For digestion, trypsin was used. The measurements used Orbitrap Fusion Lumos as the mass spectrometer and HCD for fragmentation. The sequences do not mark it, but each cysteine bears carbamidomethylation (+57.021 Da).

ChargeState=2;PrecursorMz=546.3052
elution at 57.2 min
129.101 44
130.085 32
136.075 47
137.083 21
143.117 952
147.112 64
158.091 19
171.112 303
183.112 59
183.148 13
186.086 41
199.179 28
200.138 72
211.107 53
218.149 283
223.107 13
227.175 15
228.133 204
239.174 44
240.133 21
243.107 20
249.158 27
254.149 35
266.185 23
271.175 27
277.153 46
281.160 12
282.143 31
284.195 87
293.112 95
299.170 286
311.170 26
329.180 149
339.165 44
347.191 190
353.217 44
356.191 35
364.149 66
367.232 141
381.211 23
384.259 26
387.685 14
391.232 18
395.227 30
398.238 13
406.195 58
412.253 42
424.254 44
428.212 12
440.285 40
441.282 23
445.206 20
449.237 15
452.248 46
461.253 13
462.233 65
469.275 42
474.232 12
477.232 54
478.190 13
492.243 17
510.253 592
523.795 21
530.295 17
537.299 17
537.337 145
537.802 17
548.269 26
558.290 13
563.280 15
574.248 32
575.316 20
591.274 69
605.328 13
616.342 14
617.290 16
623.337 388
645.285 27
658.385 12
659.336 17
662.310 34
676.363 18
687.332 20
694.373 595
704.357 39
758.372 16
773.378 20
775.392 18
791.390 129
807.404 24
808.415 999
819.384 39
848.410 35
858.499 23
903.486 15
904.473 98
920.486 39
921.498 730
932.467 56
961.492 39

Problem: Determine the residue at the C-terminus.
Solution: Lysine [K].

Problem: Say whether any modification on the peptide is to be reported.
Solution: Negative.

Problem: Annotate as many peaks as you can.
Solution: y1 +K = 147.112, y2 +A = 218.149, y3 +E = 347.191, y4 +Y = 510.253, y5 +L = 623.337, y6 +A = 694.373, y7 +N = 808.415, y8 +L = 921.498, y8^2 = 461.253, b2 +GI = 171.112, b3 +L = 284.195, b4 +N = 398.238, b5 +A = 469.275, y1-18 = 129.101, y1-17 = 130.085, y2-18 = 200.138, y3-18 = 329.180, y4-18 = 492.243, y5-18 = 605.328, y6-18 = 676.363, y7-17 = 791.390, y8-18 = 903.486, y8-17 = 904.473, b3-18 = 266.185, b4-17 = 381.211, b5-17 = 452.248, a2 = 143.117, a5 = 441.282, p-18^2 = 537.299, internal NA-28 = 158.091, internal NA = 186.086, internal IL-28 = 199.179, internal IL = 227.175, internal LN = 228.133, internal LY-28 = 249.158, internal LY = 277.153, internal YE = 293.112, internal LNA = 299.170, internal YEA = 364.149, internal LYE = 406.195, internal ILNA = 412.253, internal NALY = 462.233, internal ALYE = 477.232, immonium Y = 136.075, p-18^2 isotope = 537.802

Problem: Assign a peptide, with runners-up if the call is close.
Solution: GILNALYEAK (confidence 0.99)

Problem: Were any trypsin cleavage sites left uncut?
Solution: Zero.

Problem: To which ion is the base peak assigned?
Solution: m/z 808.415 = y7; the last 7 residues (NALYEAK), charge 1+.

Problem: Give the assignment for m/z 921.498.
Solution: Identity of m/z 921.498: y8 - the last 8 residues (LNALYEAK), charge 1+.